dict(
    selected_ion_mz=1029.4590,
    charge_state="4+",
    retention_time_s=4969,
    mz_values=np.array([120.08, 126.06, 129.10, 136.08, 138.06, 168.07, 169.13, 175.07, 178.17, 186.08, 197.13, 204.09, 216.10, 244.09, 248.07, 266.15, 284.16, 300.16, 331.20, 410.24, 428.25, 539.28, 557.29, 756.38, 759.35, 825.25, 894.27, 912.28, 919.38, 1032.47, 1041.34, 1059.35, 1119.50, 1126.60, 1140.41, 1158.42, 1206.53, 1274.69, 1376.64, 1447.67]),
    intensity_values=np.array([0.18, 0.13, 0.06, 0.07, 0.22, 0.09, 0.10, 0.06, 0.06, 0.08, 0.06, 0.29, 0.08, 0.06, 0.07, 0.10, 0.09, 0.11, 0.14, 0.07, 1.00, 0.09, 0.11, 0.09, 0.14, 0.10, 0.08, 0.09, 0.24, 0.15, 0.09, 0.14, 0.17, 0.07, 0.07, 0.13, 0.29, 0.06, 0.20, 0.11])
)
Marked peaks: y3 at 331.20, y4 at 428.25, y5 at 557.29, y7 at 759.35, y8 at 919.38, y9 at 1032.47, y10 at 1119.50, y11 at 1206.53, y13 at 1376.64, y14 at 1447.67, b2 at 248.07, b8 at 825.25, b9 at 912.28, b10 at 1059.35, b11 at 1158.42, y1-H2O at 129.10, y4-H2O at 410.24, y5-H2O at 539.28, b9-H2O at 894.27, b10-H2O at 1041.34, b11-H2O at 1140.41, PV-CO internal at 169.13, SS internal at 175.07, PV internal at 197.13, SQ internal at 216.10, PVS-H2O internal at 266.15, PVS internal at 284.16, immonium F at 120.08
Peptide call: SC[Carbamidomethyl]GSSC[Carbamidomethyl]ADSFVSSSSSQPVSIFSTSQAGLSSLC[Carbamidomethyl]SDEPPSK
ID confidence: 0.90
Modifications: carbamidomethylation on C2, carbamidomethylation on C6 and carbamidomethylation on C33
Theoretical neutral mass: 4113.7725 Da
Share of listed intensity explained: 76%
Backbone bonds with an ion: 15 of 39
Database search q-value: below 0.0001
Taxon: Mus musculus

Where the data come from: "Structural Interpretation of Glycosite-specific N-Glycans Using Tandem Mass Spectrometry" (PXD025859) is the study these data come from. Recorded for this sample: organism: Mus musculus; material: brain; treatment: untreated; extract: MAX glycopeptide enrichment. The protein sample was treated with trypsin for digestion. The measurements used Orbitrap Fusion Lumos as the mass spectrometer and HCD for fragmentation.